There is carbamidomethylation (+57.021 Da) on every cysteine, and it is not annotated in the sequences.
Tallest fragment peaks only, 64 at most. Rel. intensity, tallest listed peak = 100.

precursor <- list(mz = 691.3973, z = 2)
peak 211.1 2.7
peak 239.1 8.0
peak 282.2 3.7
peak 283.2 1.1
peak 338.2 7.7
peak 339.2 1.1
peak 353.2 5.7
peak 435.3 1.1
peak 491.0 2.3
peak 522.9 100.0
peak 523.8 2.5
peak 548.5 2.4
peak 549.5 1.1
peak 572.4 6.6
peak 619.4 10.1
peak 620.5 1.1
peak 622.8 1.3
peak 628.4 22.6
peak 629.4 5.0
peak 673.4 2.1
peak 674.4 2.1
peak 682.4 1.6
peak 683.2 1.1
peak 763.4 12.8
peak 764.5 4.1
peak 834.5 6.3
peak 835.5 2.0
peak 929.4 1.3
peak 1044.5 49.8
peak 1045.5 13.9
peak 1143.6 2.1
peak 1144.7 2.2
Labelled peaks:
y7	763.4
y8	834.5
y10	1044.5
y10++	522.9
y11	1143.6
y11++	572.4
b2	239.1
b3	338.2
b4	435.3
b5	548.5
b6	619.4
a2	211.1
b5 M+1	549.5
b6 M+1	620.5
y7 M+1	764.5
y8 M+1	835.5
y10 M+1	1045.5
Rank 1: [+26.0157]-VLVPLAAPSM[+15.9949]SVR
Estimated confidence: 40%
Runners-up: other (prob. 60%)

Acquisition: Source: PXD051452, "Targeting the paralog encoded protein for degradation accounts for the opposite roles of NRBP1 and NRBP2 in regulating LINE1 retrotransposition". The sample is from Homo sapiens. Sample conditions: strain: MCF-7; material: cells; extract: immunoprecipitate, in-gel trypsin digest. Proteins were cut into peptides with trypsin. Fragments were measured at unit resolution, so match them within 0.5 m/z.